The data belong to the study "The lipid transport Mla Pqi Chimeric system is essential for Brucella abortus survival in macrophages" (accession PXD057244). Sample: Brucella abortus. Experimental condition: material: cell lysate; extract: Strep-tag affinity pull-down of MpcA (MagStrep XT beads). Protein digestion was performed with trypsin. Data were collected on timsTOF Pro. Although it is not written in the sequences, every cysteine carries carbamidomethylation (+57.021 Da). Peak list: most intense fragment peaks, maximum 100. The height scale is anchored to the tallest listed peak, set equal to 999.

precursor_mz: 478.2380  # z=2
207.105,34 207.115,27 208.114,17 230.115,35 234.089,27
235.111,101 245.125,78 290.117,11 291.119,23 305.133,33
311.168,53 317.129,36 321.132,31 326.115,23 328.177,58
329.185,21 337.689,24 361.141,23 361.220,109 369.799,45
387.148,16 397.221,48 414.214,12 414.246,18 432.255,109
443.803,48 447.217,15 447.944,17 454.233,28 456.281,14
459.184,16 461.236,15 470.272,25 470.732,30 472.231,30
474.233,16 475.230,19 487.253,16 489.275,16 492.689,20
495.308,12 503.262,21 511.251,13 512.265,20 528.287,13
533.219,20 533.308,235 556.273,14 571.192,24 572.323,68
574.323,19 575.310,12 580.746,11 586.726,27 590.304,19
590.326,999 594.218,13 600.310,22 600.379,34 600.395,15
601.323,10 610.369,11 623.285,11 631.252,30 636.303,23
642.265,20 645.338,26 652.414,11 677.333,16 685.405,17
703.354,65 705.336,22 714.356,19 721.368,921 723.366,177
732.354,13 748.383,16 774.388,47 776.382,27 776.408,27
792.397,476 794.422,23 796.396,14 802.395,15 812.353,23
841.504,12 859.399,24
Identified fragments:
- a2+, 207.115
- int(GTA), 230.115
- b2+, 235.111
- y2-NH3+, 245.125
- int(MGT), 290.117
- int(GTAV), 329.185
- y3+, 361.220
- y4-H2O+, 414.246
- y4+, 432.255
- y5+, 533.308
- y6-H2O+, 572.323
- y6+, 590.326
- y7-H2O+, 703.354
- y7+, 721.368
- y8-H2O+, 774.388
- y8+, 792.397
First choice: YAMGTAVSR [confident, 99%]
Mods: none; Error: +2.2 ppm; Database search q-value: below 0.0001